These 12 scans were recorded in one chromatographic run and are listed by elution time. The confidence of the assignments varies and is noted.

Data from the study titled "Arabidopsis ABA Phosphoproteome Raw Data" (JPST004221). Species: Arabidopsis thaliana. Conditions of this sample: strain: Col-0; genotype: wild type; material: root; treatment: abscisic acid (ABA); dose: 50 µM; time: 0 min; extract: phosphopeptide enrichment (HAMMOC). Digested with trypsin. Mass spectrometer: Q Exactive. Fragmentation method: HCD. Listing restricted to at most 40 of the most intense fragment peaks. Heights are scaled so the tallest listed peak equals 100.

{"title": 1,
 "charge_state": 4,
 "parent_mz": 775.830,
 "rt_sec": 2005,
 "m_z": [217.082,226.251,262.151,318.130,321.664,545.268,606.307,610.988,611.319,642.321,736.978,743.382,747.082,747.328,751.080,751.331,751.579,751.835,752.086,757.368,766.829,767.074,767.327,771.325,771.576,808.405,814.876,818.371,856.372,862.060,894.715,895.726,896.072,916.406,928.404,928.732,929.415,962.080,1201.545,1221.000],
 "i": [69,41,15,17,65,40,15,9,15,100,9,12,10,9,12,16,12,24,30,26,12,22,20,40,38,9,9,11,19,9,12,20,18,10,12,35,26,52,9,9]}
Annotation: 262.151 [y(2) +SR] | 545.268 [y(5) +PGE] | 642.321 [y(6) +P] | 321.664 [y(6)++] | 1201.545 [y(12)] | 757.368 [y(15)++ +PSK] | 814.876 [y(16)++ +D] | 856.372 [y(24)+++] | 894.715 [y(25)+++ +D] | 928.404 [y(26)+++ +T] | 962.080 [y(27)+++ +T] | 217.082 [b(2) +SE] | 318.130 [b(3) +T] | 1221.000 [b(23)-H2O++] | 751.331 [precursor-H3PO4++++] | 771.325 [precursor-H2O++++] | 771.576 [precursor-NH3++++] | 751.579 [precursor-H3PO4++++ 13C] | 751.835 [precursor-H3PO4++++ 13C2] | 752.086 [precursor-H3PO4++++ 13C3] | 928.732 [y(26)+++ 13C]
Peptide: SETTDDGLRQS[+79.9663]SDDPSKGSEGQTPPGESR
Assignment confidence: uncertain, 40%
Also possible: SETTDDGLRQSS[+79.9663]DDPSKGSEGQTPPGESR [outside chance, 30%]; SETT[+79.9663]DDGLRQSSDDPSKGSEGQTPPGESR [outside chance, 15%]; something else [outside chance, 15%]
Positional isomers that this scan does not fully resolve.

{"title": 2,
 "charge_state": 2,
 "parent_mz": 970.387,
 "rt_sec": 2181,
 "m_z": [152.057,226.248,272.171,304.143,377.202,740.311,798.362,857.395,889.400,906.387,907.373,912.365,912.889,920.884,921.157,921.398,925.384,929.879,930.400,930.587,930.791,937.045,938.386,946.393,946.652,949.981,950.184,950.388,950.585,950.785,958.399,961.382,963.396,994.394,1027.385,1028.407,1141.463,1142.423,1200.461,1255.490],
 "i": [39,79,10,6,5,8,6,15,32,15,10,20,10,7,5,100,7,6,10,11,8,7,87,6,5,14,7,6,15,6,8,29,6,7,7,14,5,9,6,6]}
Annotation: 377.202 [y(3) +TEK] | 740.311 [y(6) +ESM[+15.9949]] | 912.365 [y(8) +GD] | 1027.385 [y(9) +D] | 1142.423 [y(10) +D] | 1255.490 [y(11) +L] | 304.143 [b(2) +M[+15.9949]R] | 798.362 [b(6)] | 1028.407 [b(8) +DD] | 1200.461 [b(10) +GD] | 921.398 [precursor-H3PO4++] | 938.386 [precursor-CH4SO++] | 961.382 [precursor-H2O++]
Peptide: M[+15.9949]RS[+79.9663]TLLDDGDESM[+15.9949]TEK
Assignment confidence: favoured, 65%
Also possible: M[+15.9949]RST[+79.9663]LLDDGDESM[+15.9949]TEK [outside chance, 25%]
Positional isomers that this scan does not fully resolve.

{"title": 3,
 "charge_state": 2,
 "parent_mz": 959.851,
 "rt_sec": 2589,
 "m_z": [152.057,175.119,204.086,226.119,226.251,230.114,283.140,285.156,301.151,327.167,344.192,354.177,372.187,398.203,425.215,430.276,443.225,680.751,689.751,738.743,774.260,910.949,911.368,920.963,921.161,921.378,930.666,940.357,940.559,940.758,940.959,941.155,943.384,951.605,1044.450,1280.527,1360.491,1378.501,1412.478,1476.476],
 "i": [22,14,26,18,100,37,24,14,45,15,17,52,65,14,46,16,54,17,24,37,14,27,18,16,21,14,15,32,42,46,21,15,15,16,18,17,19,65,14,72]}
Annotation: 175.119 [y(1) +R] | 1476.476 [y(12)] | 738.743 [y(12)++] | 774.260 [y(13)++ +A] | 230.114 [b(3) +SAA] | 301.151 [b(4) +A] | 372.187 [b(5) +A] | 443.225 [b(6) +A] | 1378.501 [y(12)-H3PO4] | 1412.478 [y(12)-CH4SO] | 689.751 [y(12)-H3PO4++] | 283.140 [b(4)-H2O] | 354.177 [b(5)-H2O] | 425.215 [b(6)-H2O] | 344.192 [a(5)] | 285.156 [AAAA internal]
Peptide: SAAAAAPM[+15.9949]DT[+79.9663]STDS[+79.9663]SGFR
Assignment confidence: outside chance, 15%
Also possible: SAAAAAPM[+15.9949]DT[+79.9663]STDSS[+79.9663]GFR [outside chance, 15%]; SAAAAAPM[+15.9949]DTS[+79.9663]TDS[+79.9663]SGFR [outside chance, 15%]; SAAAAAPM[+15.9949]DTS[+79.9663]TDSS[+79.9663]GFR [outside chance, 15%]; something else [uncertain, 40%]
Positional isomers that this scan does not fully resolve.

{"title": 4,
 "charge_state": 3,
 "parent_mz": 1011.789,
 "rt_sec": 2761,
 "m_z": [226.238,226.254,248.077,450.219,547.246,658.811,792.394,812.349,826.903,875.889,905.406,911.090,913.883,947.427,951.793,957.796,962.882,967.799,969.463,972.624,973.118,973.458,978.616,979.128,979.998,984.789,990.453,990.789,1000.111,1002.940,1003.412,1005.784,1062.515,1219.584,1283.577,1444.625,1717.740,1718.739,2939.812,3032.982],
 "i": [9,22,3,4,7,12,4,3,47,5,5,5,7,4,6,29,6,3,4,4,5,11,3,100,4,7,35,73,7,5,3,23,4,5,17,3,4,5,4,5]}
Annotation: 450.219 [y(4)] | 812.349 [y(8)] | 1283.577 [y(13)] | 1717.740 [y(17)] | 547.246 [b(5)] | 658.811 [b(13)++] | 792.394 [b(16)++ +PGL] | 875.889 [b(17)++ +S[+79.9663]] | 1219.584 [y(13)-CH4SO] | 826.903 [b(17)-H3PO4++] | 1002.940 [b(20)-NH3++] | 1062.515 [b(22)-H3PO4++] | 979.128 [precursor-H3PO4+++] | 990.453 [precursor-CH4SO+++] | 1005.784 [precursor-H2O+++] | 990.789 [precursor-CH4SO+++ 13C] | 1718.739 [y(17) 13C]
Peptide: SSESRPGPSTSSRPGLS[+79.9663]PSSSIGSM[+15.9949]ASSEK
Assignment confidence: uncertain, 60%
Also possible: something else [uncertain, 40%]

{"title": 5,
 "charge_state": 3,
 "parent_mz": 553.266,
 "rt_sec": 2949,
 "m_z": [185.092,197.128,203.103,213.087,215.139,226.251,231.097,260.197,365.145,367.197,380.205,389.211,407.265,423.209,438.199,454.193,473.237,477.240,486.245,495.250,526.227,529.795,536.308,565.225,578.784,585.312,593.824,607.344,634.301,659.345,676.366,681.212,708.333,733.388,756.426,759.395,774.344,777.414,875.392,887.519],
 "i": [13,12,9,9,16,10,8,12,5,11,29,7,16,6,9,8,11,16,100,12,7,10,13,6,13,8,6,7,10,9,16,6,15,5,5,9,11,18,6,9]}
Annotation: 578.784 [y(10)++] | 708.333 [y(12)++ +MQ] | 756.426 [y(7)-H3PO4] | 529.795 [y(10)-H3PO4++] | 593.824 [y(11)-H3PO4++] | 634.301 [y(11)-NH3++] | 659.345 [y(12)-H3PO4++] | 215.139 [a(2)]
Peptide: EIMQSSKS[+79.9663]AQELVK
Assignment confidence: uncertain, 60%
Also possible: EIMQS[+79.9663]SKSAQELVK [outside chance, 15%]; EIMQSS[+79.9663]KSAQELVK [outside chance, 15%]
Positional isomers that this scan does not fully resolve.

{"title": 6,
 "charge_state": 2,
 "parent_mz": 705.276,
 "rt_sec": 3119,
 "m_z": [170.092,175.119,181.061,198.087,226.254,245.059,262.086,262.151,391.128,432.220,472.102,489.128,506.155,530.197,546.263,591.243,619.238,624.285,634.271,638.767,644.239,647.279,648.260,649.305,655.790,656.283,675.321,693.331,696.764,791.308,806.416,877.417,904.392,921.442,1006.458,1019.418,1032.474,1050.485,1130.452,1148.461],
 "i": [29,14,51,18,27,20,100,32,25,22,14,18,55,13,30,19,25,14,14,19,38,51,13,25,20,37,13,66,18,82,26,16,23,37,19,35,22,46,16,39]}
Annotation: 175.119 [y(1) +R] | 262.151 [y(2) +S] | 530.197 [y(4) +TS[+79.9663]] | 644.239 [y(5) +N] | 791.308 [y(6) +F] | 904.392 [y(7) +I] | 1019.418 [y(8) +D] | 1148.461 [y(9) +E] | 262.086 [b(2) +NM[+15.9949]] | 391.128 [b(3) +E] | 506.155 [b(4) +D] | 619.238 [b(5) +I] | 432.220 [y(4)-H3PO4] | 546.263 [y(5)-H3PO4] | 693.331 [y(6)-H3PO4] | 806.416 [y(7)-H3PO4] | 921.442 [y(8)-H3PO4] | 1050.485 [y(9)-H3PO4] | 1130.452 [y(9)-H2O] | 198.087 [b(2)-CH4SO] | 245.059 [b(2)-NH3] | 489.128 [b(4)-NH3] | 591.243 [a(5)] | 656.283 [precursor-H3PO4++] | 696.764 [precursor-NH3++]
Peptide: NM[+15.9949]EDIFNTS[+79.9663]SR
Assignment confidence: favoured, 70%
Also possible: NM[+15.9949]EDIFNTSS[+79.9663]R [outside chance, 20%]; NM[+15.9949]EDIFNT[+79.9663]SSR [outside chance, 10%]
Positional isomers that this scan does not fully resolve.

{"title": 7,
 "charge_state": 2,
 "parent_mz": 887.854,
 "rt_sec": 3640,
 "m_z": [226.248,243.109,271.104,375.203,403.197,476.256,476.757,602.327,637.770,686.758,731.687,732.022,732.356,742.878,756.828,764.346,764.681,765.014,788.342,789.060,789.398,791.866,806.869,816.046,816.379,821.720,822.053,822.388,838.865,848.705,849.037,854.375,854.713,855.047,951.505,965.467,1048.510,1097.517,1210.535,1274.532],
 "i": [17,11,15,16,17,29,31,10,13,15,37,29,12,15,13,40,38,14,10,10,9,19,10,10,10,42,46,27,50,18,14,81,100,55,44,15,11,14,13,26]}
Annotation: 602.327 [y(6)] | 686.758 [y(12)++] | 403.197 [b(4)] | 1274.532 [y(12)-H3PO4] | 637.770 [y(12)-H3PO4++] | 788.342 [y(15)-H3PO4++] | 375.203 [a(4)] | 838.865 [precursor-H3PO4++]
Peptide: TPGFPS[+79.9663]DM[+15.9949]EDGGEIAR
Assignment confidence: uncertain, 60%
Also possible: something else [uncertain, 40%]

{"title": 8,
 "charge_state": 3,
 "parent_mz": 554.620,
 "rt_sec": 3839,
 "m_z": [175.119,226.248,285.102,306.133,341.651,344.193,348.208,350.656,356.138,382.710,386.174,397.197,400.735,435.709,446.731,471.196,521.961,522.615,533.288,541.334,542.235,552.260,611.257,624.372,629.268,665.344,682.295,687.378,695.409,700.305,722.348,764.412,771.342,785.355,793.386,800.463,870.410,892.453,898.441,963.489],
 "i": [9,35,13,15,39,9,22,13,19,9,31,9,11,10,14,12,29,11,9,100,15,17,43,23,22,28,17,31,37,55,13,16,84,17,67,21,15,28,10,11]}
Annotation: 175.119 [y(1) +R] | 785.355 [y(6)] | 898.441 [y(7) +L] | 285.102 [b(2) +M[+15.9949]H] | 356.138 [b(3) +A] | 552.260 [b(5) +PV] | 665.344 [b(6) +L] | 764.412 [b(7) +V] | 382.710 [b(7)++] | 687.378 [y(6)-H3PO4] | 344.193 [y(6)-H3PO4++] | 800.463 [y(7)-H3PO4] | 400.735 [y(7)-H3PO4++] | 521.961 [precursor-H3PO4+++] | 533.288 [precursor-CH4SO+++]
Peptide: M[+15.9949]HAPVLVLSDS[+79.9663]LKR
Assignment confidence: favoured, 70%
Also possible: M[+15.9949]HAPVLVLS[+79.9663]DSLKR [outside chance, 25%]
Positional isomers that this scan does not fully resolve.

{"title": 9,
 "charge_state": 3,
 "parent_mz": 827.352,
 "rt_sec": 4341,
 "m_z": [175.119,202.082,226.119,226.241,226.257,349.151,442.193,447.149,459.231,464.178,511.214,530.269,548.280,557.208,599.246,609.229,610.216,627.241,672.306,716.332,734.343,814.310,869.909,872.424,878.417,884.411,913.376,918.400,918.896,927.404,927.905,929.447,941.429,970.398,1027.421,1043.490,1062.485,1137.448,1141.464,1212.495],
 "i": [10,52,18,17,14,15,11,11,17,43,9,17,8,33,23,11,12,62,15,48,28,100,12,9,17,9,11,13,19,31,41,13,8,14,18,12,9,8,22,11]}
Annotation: 175.119 [y(1) +R] | 557.208 [y(5)] | 814.310 [y(8) +GEA] | 913.376 [y(9) +V] | 970.398 [y(10) +G] | 1027.421 [y(11) +G] | 1141.464 [y(12) +N] | 1212.495 [y(13) +A] | 927.404 [y(19)++] | 202.082 [b(2) +SN] | 349.151 [b(3) +F] | 464.178 [b(4) +D] | 627.241 [b(5) +Y] | 459.231 [y(5)-H3PO4] | 530.269 [y(6)-H3PO4] | 716.332 [y(8)-H3PO4] | 872.424 [y(10)-H3PO4] | 929.447 [y(11)-H3PO4] | 1043.490 [y(12)-H3PO4] | 878.417 [y(19)-H3PO4++] | 918.400 [y(19)-H2O++] | 918.896 [y(19)-NH3++] | 447.149 [b(4)-NH3] | 609.229 [b(5)-H2O] | 610.216 [b(5)-NH3] | 1137.448 [b(10)-H2O] | 599.246 [a(5)] | 226.119 [PQ internal] | 442.193 [PQSE internal] | 927.905 [y(19)++ 13C]
Peptide: SNFDYPQSESLANGGVGEAGGTS[+79.9663]R
Assignment confidence: favoured, 70%
Also possible: SNFDYPQSESLANGGVGEAGGT[+79.9663]SR [outside chance, 25%]
Positional isomers that this scan does not fully resolve.

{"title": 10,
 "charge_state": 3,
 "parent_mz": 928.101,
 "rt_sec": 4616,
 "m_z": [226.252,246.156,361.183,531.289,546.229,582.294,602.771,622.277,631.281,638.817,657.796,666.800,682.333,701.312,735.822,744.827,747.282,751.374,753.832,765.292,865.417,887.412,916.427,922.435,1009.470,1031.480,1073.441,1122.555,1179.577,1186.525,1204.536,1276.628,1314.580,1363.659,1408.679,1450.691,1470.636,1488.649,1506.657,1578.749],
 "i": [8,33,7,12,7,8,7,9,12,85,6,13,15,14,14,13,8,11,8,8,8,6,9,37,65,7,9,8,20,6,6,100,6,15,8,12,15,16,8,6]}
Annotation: 246.156 [y(2) +AR] | 361.183 [y(3) +D] | 531.289 [y(5) +GL] | 751.374 [y(7) +GY] | 865.417 [y(8) +N] | 922.435 [y(9) +G] | 1009.470 [y(10) +S] | 1122.555 [y(11) +I] | 1179.577 [y(12) +G] | 1276.628 [y(13) +P] | 638.817 [y(13)++] | 1363.659 [y(14) +S] | 682.333 [y(14)++] | 1450.691 [y(15) +S] | 1578.749 [y(17) +GA] | 765.292 [b(7)] | 546.229 [b(11)++] | 1204.536 [b(12) +L] | 602.771 [b(12)++] | 631.281 [b(13)++ +G] | 666.800 [b(14)++ +A] | 1506.657 [b(16) +SS] | 753.832 [b(16)++] | 887.412 [b(19)++ +PGI] | 747.282 [b(7)-H2O] | 1073.441 [b(11)-H2O] | 1186.525 [b(12)-H2O] | 582.294 [b(13)-H3PO4++] | 622.277 [b(13)-H2O++] | 1314.580 [b(14)-H2O] | 657.796 [b(14)-H2O++] | 701.312 [b(15)-H2O++] | 1408.679 [b(16)-H3PO4] | 1488.649 [b(16)-H2O] | 744.827 [b(16)-H2O++]
Peptide: EGAS[+79.9663]PSRPASALGASSPGISGNGYGLDAR
Assignment confidence: probable, 95%

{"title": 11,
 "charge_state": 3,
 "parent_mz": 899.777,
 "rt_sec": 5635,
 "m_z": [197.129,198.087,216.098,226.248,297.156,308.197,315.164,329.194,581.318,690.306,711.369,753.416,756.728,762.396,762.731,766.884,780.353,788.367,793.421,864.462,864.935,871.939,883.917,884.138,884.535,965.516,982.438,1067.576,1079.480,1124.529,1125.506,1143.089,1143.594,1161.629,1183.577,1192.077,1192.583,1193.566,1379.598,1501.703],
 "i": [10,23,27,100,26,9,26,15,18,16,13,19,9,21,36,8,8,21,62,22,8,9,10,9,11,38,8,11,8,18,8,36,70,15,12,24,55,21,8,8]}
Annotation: 793.421 [y(7)] | 864.462 [y(8) +A] | 1161.629 [y(11) +PVT] | 581.318 [y(11)++] | 1192.077 [y(24)++] | 216.098 [b(2) +NT] | 315.164 [b(3) +V] | 1067.576 [b(11)] | 766.884 [y(16)-H3PO4++] | 1143.089 [y(24)-H3PO4++] | 1183.577 [y(24)-NH3++] | 198.087 [b(2)-H2O] | 297.156 [b(3)-H2O] | 197.129 [VP internal] | 308.197 [PPL internal] | 1143.594 [y(24)-H3PO4++ 13C] | 1192.583 [y(24)++ 13C]
Peptide: NTVPPLSSTAVSGSAS[+79.9663]PVTAPVTASYR
Assignment confidence: uncertain, 60%
Also possible: NTVPPLSSTAVSGS[+79.9663]ASPVTAPVTASYR [outside chance, 15%]; NTVPPLSSTAVS[+79.9663]GSASPVTAPVTASYR [outside chance, 10%]
Positional isomers that this scan does not fully resolve.

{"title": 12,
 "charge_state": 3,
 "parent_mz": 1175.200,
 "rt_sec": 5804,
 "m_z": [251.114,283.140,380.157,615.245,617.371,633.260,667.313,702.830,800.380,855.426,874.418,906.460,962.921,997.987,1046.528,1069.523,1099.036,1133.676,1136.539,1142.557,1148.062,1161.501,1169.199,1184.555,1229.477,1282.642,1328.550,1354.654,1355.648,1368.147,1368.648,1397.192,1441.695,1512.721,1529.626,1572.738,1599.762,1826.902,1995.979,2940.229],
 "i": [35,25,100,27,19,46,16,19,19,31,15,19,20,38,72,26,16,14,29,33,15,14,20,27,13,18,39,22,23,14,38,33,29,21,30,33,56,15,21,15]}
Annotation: 617.371 [y(5)] | 906.460 [y(8) +SSD] | 1069.523 [y(9) +Y] | 1184.555 [y(10) +D] | 1354.654 [y(12) +GL] | 1441.695 [y(13) +S] | 1512.721 [y(14) +A] | 1599.762 [y(15) +S] | 800.380 [y(15)++] | 1826.902 [y(17) +NL] | 997.987 [y(19)++ +PA] | 1148.062 [y(22)++ +VSN] | 1397.192 [y(27)++] | 1572.738 [y(30)++ +PSS[+79.9663]] | 251.114 [b(2) +[+42.0106]-AH] | 380.157 [b(3) +E] | 1229.477 [b(11)] | 615.245 [b(11)++] | 1328.550 [b(12) +V] | 1529.626 [b(14) +SN] | 962.921 [b(18)++] | 633.260 [b(6)-H3PO4] | 1161.501 [b(23)-H2O++] | 1142.557 [precursor-H3PO4+++] | 1169.199 [precursor-H2O+++] | 283.140 [NPA internal] | 1355.648 [y(12) 13C]
Peptide: [+42.0106]-AHEPSS[+79.9663]PSSNLVSNPANLSASGLDYSSDLSNKR
Assignment confidence: favoured, 70%
Also possible: [+42.0106]-AHEPS[+79.9663]SPSSNLVSNPANLSASGLDYSSDLSNKR [outside chance, 15%]; something else [outside chance, 15%]
Positional isomers that this scan does not fully resolve.